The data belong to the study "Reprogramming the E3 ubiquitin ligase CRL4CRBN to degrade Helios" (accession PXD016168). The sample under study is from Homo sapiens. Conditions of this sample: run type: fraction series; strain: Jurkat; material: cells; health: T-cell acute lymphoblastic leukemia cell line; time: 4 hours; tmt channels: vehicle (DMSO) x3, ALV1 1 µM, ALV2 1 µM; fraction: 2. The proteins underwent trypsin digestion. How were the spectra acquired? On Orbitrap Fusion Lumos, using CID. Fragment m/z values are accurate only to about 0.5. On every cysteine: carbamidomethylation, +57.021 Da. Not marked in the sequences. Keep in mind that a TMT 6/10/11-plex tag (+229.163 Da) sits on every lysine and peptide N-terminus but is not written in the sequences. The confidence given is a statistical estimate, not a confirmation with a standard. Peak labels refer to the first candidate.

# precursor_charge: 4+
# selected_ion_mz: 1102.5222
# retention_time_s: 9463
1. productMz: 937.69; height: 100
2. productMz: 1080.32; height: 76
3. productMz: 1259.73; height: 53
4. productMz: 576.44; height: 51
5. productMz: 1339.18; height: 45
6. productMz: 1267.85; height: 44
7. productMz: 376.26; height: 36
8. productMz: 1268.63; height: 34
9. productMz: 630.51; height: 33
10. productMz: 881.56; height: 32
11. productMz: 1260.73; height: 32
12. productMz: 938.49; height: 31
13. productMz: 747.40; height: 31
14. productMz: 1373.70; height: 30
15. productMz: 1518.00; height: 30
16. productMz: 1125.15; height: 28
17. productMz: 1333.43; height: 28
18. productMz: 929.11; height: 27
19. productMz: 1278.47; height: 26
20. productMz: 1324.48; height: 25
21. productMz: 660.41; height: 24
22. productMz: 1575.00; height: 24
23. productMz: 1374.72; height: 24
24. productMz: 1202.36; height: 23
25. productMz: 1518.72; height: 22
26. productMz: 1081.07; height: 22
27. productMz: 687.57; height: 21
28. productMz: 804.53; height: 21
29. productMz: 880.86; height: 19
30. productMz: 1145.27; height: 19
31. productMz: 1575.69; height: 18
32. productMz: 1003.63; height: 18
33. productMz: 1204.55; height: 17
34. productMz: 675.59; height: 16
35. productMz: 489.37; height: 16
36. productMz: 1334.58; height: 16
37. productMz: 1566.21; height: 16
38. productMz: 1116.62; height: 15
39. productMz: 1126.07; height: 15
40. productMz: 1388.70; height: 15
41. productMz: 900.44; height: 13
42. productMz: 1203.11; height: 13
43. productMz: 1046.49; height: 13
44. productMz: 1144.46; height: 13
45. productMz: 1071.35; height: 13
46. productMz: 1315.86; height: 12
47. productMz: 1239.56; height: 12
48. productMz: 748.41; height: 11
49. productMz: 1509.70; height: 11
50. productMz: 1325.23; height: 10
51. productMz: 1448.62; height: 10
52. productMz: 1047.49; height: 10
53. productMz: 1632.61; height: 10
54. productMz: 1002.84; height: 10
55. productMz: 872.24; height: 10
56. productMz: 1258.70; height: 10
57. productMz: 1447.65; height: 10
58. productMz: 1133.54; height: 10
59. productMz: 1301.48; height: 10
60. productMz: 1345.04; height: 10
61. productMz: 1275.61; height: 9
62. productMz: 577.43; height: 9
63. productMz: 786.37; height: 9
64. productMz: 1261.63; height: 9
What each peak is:
y1	376.26
y2	489.37
y3	576.44
y4	675.59
y5	804.53
y9	1259.73
y9++	630.51
y10	1373.70
y10++	687.57
y17++	1080.32
y18++	1144.46
y19++	1202.36
y21++	1324.48
b4	660.41
b5	747.40
b8	1046.49
b9	1133.54
b10	1204.55
b12	1447.65
b14	1632.61
b19++	1125.15
b26++	1518.00
b27++	1575.00
y14++ or b16++	937.69
b22-H2O++ or y20-H2O++	1258.70
y20++ or b22++	1267.85
y3 iso1	577.43
b5 iso1	748.41
b8 iso1	1047.49
y9 iso1	1260.73
y10 iso1	1374.72
b12 iso1	1448.62
Matches:
  MAVESPSDSAENGQQIMDEPMGEEEINPQTEEVSIK (confidence 99%)
PTMs: only the fixed ones; Calculated monoisotopic mass: 4406.0493 Da; Intensity explained: 60%; Bond coverage: 18 of 35; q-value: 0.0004; Protein match: Ribosomal protein S6 kinase alpha-3 (RPS6KA3, P51812); Location: 13-48; Species: Homo sapiens; Precursor neutral mass: 4406.060 Da